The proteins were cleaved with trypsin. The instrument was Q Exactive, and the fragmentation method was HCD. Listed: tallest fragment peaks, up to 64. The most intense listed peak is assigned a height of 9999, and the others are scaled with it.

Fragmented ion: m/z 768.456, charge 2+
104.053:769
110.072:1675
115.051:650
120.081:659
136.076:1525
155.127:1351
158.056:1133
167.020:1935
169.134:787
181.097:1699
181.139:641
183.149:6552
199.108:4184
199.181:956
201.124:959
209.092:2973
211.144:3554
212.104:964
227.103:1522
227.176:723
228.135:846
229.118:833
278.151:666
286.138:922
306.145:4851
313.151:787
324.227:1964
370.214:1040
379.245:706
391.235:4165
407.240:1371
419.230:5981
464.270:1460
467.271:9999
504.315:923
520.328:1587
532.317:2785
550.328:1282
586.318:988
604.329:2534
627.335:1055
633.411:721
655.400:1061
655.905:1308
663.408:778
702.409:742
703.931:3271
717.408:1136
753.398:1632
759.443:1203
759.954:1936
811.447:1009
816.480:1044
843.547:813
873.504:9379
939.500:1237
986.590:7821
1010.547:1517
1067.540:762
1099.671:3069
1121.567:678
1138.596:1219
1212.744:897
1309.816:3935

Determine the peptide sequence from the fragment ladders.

The precursor appears at m/z 768.456 with charge 2+; its neutral mass is 1534.897 Da.

y series, read from the C-terminus, beginning at water plus a proton (19.018):
y1 155.127: +136.109 = K(+8.01)
y3 370.214: +215.087 = maybe N + T, or Q + S; order not shown
y4 467.271: +97.057 = P
y5 604.329: +137.058 = H
y6 717.408: +113.079 = L/I
y7 816.480: +99.072 = V
y8 873.504: +57.024 = G
y9 986.590: +113.086 = L/I
y10 1099.671: +113.081 = L/I
y11 1212.744: +113.073 = L/I
y12 1309.816: +97.072 = P
Subtracting the last y ion from MH+: 226.09 = maybe E + P; order not shown

Starting from a proton (1.007), the b series reads from the N-terminus:
b2 227.103: +226.096 = maybe E + P; order not shown
b ion 550.328: +323.225 = an unassigned stretch
b ion 663.408: +113.080 = L/I

What the steps support is <gap 226.096>PLLLGVLHP<gap 215.087>K[Label:13C(6)15N(2)]; they leave the rest open. Leu and Ile weigh the same, so both are written L.

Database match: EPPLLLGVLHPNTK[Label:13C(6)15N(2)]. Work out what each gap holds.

Gap 226.096 -> EP (226.095)
Gap 215.087 -> NT (215.091)
Its calculated mass is 1534.896 Da, and the precursor gives 1534.897.

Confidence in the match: very high
Peak assignments:
y1: 155.127
y3: 370.214
y4: 467.271
y5: 604.329
y6: 717.408
y7: 816.480
y8: 873.504
y9: 986.590
y10: 1099.671
y11: 1212.744
y12: 1309.816
y12²⁺: 655.400
y13²⁺: 703.931
b2: 227.103
b5: 550.328
b6: 663.408
y5-H2O: 586.318
b2-H2O: 209.092
b3-H2O: 306.145
b4-H2O: 419.230
b5-H2O: 532.317
b7-H2O: 702.409
a2: 199.108
precursor-H2O²⁺: 759.443
precursor-NH3²⁺: 759.954
internal-PL-CO: 183.149
internal-LL-CO: 199.181
internal-PL: 211.144
internal-PN: 212.104
internal-LL: 227.176
internal-PNT: 313.151
internal-PLL: 324.227
internal-GVLH: 407.240
H immonium: 110.072
y12²⁺+i: 655.905